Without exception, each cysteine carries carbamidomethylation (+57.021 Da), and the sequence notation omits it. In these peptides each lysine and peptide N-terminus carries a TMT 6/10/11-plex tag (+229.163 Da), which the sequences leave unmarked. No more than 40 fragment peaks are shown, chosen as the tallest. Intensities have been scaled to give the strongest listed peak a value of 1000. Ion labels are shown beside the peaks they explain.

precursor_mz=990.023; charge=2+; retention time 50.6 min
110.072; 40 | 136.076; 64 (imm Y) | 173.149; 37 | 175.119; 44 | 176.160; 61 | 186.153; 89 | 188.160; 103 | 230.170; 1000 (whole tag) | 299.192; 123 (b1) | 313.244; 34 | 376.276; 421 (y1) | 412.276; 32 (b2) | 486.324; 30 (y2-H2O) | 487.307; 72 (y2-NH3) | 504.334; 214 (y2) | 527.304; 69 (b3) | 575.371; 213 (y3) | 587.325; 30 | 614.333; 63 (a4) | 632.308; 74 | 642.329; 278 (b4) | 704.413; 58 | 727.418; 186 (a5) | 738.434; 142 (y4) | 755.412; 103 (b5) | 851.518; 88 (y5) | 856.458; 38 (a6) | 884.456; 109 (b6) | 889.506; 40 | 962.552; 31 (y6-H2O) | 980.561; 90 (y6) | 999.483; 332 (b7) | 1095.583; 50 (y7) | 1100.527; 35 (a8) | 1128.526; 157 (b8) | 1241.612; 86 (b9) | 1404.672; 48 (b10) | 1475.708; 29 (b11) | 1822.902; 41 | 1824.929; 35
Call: S[Dehydrated]IDDLEDELYAQK
Match confidence: moderate, 80%
Other candidates: SID[Dehydrated]DLEDELYAQK (very low, 5%)
Protein match: Tropomyosin alpha-1 chain (Tpm1, P58771); Location: 252-264; Species: Mus musculus; Neutral mass: 1978.031 Da

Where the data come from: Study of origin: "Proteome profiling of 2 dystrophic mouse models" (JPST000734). Sampled organism(s): Mus musculus. Sample details: strain: C57BL/6 background; material: tibialis anterior muscle; health: mixed: healthy and Duchenne muscular dystrophy models; time: 16 weeks of age; multiplexed genotypes: wild type, mdx, mdx52 (3 mice each); fraction: IEF fraction 14. Proteolytic enzyme: trypsin. Precursors were fragmented using HCD; instrument: Q Exactive.